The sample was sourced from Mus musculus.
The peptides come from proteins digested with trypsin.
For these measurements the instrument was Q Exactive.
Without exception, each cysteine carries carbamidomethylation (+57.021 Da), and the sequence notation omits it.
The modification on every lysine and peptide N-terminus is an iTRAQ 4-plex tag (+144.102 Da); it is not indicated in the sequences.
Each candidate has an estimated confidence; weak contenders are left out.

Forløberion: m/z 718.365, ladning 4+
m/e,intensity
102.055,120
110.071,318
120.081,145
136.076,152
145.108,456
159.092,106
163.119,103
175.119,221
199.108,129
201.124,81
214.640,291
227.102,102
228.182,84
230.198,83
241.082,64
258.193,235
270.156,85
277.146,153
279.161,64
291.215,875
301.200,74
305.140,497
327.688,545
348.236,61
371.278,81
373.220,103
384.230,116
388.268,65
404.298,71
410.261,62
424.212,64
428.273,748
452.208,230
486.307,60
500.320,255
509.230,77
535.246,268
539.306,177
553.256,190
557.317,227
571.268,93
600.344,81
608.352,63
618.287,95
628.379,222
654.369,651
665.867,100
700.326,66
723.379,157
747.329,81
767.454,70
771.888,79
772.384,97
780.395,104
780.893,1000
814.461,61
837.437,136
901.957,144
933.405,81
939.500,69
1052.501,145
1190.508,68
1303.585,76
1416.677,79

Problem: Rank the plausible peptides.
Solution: LLEQWEKDDDIEEGDLPEHK
Assignment confidence: 0.99

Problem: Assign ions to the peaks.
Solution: {"780.89": "b10^2", "291.22": "y1", "428.27": "y2", "654.37": "y4", "327.69": "y4^2", "145.11": "cleaved tag", "110.07": "immonium H", "214.64": "y2^2", "500.32": "b3", "258.19": "b1", "557.32": "y3", "628.38": "b4", "539.31": "y3-18", "723.38": "b9^2", "1052.50": "b15^2", "901.96": "b12^2", "837.44": "b11^2", "199.11": "int. PE-28", "102.06": "immonium E", "384.23": "y5^2", "159.09": "immonium W", "227.10": "int. PE", "665.87": "b8^2", "772.38": "b10-17^2", "618.29": "int. KDDD", "270.16": "y3-18^2", "230.20": "a1", "371.28": "b2", "771.89": "b10-18^2", "767.45": "y5", "939.50": "y7", "279.16": "y3^2", "608.35": "b7^2", "410.26": "y2-18", "814.46": "b5"}

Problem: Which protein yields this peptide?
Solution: LRP chaperone MESD (Mesd, Q9ERE7), residues 57 to 76.